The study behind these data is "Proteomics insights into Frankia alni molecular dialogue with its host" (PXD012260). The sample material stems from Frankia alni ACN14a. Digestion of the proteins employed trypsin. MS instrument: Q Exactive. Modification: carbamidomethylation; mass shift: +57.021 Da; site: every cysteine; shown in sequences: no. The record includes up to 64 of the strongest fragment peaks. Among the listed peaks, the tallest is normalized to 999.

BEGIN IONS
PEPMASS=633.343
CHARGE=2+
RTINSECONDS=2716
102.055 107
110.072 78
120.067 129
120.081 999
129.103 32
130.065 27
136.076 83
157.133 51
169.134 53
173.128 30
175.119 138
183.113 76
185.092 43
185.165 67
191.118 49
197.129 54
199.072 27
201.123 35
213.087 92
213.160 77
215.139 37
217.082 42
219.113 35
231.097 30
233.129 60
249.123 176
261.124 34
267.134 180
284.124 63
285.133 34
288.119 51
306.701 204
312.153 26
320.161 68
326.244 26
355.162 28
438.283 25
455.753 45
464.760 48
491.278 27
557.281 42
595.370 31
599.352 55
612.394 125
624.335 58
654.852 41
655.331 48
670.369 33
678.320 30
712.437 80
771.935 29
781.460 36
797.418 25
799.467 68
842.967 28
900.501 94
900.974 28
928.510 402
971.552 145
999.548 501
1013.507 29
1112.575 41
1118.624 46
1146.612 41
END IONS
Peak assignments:
* 102.055 = y1-H2O
* 120.067 = y1
* 120.081 = Imm-F
* 173.128 = int. LS-CO
* 183.113 = int. LS-H2O
* 185.165 = a2
* 191.118 = int. AF-CO
* 199.072 = int. SE-H2O
* 201.123 = int. LS
* 213.087 = int. TE-H2O
* 213.160 = b2
* 217.082 = int. SE
* 219.113 = int. AF
* 231.097 = int. TE
* 249.123 = y2-H2O
* 267.134 = y2
* 288.119 = int. SEA
* 320.161 = y3-H2O
* 455.753 = b8-H2O++
* 464.760 = b8++
* 599.352 = b5
* 624.335 = prec-H2O++
* 712.437 = b6
* 781.460 = b7-H2O
* 799.467 = b7
* 928.510 = b8
* 971.552 = a9
* 999.548 = b9
* 1118.624 = a10
* 1146.612 = b10
Possible identities:
* VLRTELSEAFT: 0.99
Chemical formula: C56H92N14O19
Intensity explained: 69%
Bonds covered: 7 of 10
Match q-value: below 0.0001
From protein: O-succinylbenzoate--CoA ligase (OSB-CoA synthetase) (O-succinylbenzoyl-CoA synthetase) (FRAAL1950, Q0RPD3)
Residues: 489-499
Organism: Frankia alni
Observed mass: 1264.671 Da